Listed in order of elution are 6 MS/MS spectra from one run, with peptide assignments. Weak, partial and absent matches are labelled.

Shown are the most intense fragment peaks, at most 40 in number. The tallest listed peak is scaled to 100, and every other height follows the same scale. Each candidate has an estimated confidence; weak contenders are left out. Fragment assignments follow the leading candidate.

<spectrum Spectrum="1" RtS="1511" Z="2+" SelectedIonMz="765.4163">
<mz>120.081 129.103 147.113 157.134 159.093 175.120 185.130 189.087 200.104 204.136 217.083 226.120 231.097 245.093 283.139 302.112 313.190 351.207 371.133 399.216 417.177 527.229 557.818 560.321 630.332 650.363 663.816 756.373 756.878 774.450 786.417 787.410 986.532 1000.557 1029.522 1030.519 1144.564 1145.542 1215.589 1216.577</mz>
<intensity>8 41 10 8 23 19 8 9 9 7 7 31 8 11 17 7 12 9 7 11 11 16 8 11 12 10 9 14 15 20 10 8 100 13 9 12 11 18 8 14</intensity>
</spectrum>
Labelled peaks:
147.113 y(1)
204.136 y(2)
351.207 y(3)
1000.557 y(9)
650.363 y(11) 2+
231.097 b(2)
417.177 b(3)
129.103 y(1)-H2O
120.081 imm. F
159.093 imm. W
Match: TEWLDGK[Methyl]HVVFGK
Confidence in the match: low, 55%
Competing matches: TEWLD[Methyl]GKHVVFGK - very low, 15%
The fragments leave the site open.

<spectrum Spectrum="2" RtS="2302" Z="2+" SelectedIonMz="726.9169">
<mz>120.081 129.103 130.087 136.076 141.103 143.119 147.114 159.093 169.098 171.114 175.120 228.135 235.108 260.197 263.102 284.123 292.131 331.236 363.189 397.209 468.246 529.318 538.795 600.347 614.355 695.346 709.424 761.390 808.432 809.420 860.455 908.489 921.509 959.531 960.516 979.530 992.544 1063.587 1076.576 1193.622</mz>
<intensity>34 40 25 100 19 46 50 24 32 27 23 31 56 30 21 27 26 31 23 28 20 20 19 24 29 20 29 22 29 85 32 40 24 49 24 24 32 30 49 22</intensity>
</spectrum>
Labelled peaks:
147.114 y(1)
260.197 y(2)
331.236 y(3)
761.390 b(7)
860.455 b(8)
959.531 b(9)
1193.622 b(11)
129.103 y(1)-H2O
130.087 y(1)-NH3
136.076 imm. Y
Match: K[Methyl]TVTAMDVVYALK
Confidence in the match: fairly high, 85%
Bonds covered: 6 of 12; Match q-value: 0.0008; Protein's organism: Homo sapiens

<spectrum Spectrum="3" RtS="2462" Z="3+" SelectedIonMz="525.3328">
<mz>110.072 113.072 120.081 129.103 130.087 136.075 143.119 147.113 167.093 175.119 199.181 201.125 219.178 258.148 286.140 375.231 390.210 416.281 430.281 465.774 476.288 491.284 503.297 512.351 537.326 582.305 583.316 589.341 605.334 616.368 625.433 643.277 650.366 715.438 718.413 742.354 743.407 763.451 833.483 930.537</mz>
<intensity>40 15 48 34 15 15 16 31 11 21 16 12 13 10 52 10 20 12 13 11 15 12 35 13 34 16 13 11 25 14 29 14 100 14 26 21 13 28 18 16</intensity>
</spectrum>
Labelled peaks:
147.113 y(1)
616.368 y(5)
715.438 y(6)
512.351 b(4)
625.433 b(5)
430.281 b(7) 2+
537.326 b(9) 2+
129.103 y(1)-H2O
130.087 y(1)-NH3
110.072 imm. H
Match: E[Methyl]K[Methyl]LILPHVDIQLK
Confidence in the match: fairly high, 85%
Bonds covered: 6 of 12; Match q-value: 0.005; Protein's organism: Homo sapiens

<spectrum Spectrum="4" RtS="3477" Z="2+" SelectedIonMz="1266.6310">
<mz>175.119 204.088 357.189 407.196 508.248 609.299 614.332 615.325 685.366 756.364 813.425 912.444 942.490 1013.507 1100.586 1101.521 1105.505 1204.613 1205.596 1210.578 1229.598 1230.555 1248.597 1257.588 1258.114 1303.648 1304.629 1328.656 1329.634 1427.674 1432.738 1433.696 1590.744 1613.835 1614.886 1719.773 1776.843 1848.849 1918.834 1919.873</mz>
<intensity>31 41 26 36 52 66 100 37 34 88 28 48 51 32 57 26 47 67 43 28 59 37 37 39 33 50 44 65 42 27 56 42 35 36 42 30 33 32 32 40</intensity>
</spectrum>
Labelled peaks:
407.196 y(3)
508.248 y(4)
609.299 y(5)
756.364 y(6)
912.444 y(8)
1013.507 y(9)
1328.656 y(12)
1590.744 y(14)
614.332 b(5)
685.366 b(6)
813.425 b(8)
1204.613 b(11)
1303.648 b(12)
1432.738 b(13)
1258.114 prec-NH3 2+
Match: IK[Methyl]WGDAGAEYVVESTGVFTTMEK
Confidence in the match: medium, 65%
Competing matches: IKWGD[Methyl]AGAEYVVESTGVFTTMEK - very low, 20%
The fragments leave the site open.
Protein's organism: Homo sapiens

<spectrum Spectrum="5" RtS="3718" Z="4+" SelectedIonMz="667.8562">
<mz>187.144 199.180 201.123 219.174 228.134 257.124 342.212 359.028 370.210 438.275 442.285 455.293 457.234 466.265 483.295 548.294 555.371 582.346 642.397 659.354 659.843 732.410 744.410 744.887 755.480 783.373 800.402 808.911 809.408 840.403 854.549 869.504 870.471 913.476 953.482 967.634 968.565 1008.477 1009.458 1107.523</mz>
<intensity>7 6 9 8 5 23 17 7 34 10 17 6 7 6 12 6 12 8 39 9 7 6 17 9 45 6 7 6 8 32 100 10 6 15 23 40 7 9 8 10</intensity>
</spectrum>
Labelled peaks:
548.294 y(5)
968.565 y(9)
659.354 y(12) 2+
744.410 y(14) 2+
808.911 y(15) 2+
783.373 b(6)
840.403 b(7)
953.482 b(8)
800.402 b(14) 2+
809.408 y(15) 2+ M+1
Match: VIH[Carbamidomethyl]DNFGIVEGLM[Oxidation]TTVHAITATQK
Confidence in the match: very low, 25%
Competing matches: [Carbamidomethyl]-VIHDNFGIVEGLM[Oxidation]TTVHAITATQK - very low, 5%
The fragments leave the site open.

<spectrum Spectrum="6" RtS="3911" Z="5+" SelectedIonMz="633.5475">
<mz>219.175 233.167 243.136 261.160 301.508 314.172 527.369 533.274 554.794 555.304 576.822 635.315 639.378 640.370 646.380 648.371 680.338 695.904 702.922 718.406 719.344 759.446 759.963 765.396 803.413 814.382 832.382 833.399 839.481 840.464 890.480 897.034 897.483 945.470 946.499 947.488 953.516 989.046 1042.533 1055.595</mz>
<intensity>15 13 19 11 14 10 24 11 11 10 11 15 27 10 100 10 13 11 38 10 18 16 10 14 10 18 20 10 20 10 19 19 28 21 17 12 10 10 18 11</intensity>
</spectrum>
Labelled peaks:
527.369 y(4)
646.380 y(11) 2+
702.922 y(12) 2+
839.481 y(14) 2+
989.046 y(17) 2+
832.382 b(9)
945.470 b(10)
314.172 internal-LEA
Match: KDGNASGTTLLEALDC[Carbamidomethyl]ILPPTRPTDK[Methyl]PLR
Confidence in the match: very low, 35%

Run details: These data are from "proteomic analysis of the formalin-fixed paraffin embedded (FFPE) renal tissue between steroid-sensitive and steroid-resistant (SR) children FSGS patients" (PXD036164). The biological material was derived from Homo sapiens. Experimental condition: material: kidney biopsy, formalin-fixed paraffin-embedded; clinical group: focal segmental glomerulosclerosis (children). The peptides result from digestion with trypsin. Tandem mass spectra were obtained on Q Exactive HF by means of HCD fragmentation.